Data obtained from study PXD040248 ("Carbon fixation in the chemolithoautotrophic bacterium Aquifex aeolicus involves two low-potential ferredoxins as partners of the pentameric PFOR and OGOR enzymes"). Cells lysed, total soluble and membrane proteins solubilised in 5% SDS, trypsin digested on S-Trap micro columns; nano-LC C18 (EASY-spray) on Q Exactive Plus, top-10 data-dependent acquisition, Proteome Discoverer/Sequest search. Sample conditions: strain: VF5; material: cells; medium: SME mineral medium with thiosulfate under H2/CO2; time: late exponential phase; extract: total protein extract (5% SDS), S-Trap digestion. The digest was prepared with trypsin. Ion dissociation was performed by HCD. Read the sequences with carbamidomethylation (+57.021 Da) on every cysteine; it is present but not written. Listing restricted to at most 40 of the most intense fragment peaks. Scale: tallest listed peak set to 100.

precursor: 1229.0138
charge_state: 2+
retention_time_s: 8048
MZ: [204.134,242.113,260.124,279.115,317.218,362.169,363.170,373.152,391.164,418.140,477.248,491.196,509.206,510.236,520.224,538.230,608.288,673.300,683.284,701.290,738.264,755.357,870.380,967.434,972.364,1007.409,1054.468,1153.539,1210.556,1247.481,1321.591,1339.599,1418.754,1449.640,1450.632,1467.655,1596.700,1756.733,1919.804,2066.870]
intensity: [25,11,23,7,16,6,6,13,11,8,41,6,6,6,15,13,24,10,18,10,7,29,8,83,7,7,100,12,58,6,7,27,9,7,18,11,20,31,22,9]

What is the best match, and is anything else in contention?
1. TGTMFYCEQEGVSPDFMCLGK [almost certain, 99%]

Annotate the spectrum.
m/z 1054.468: y9
m/z 967.434: y8
m/z 1210.556: y11
m/z 477.248: y4
m/z 1756.733: y15
m/z 755.357: y6
m/z 1339.599: y12
m/z 204.134: y2
m/z 608.288: y5
m/z 260.124: b3
m/z 1919.804: y16
m/z 1596.700: y14
m/z 1450.632: y13-NH3
m/z 683.284: b6-H2O
m/z 317.218: y3
m/z 520.224: b5-H2O
m/z 538.230: b5
m/z 373.152: b4-H2O
m/z 1153.539: y10
m/z 242.113: b3-H2O
m/z 391.164: b4
m/z 1467.655: y13
m/z 701.290: b6
m/z 673.300: a6
m/z 2066.870: y17
m/z 418.140: int CEQ
m/z 870.380: y7
m/z 279.115: int MF
m/z 972.364: b8-H2O
m/z 1321.591: y12-H2O
m/z 1449.640: y13-H2O
m/z 510.236: a5
m/z 363.170: a4
m/z 1247.481: b10
m/z 491.196: int PDFM

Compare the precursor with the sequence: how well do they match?
Calc. m/z 1229.0151, error -1.1 ppm.

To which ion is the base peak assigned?
m/z 1054.468: y9, the last 9 residues (SPDFMCLGK), charge 1+.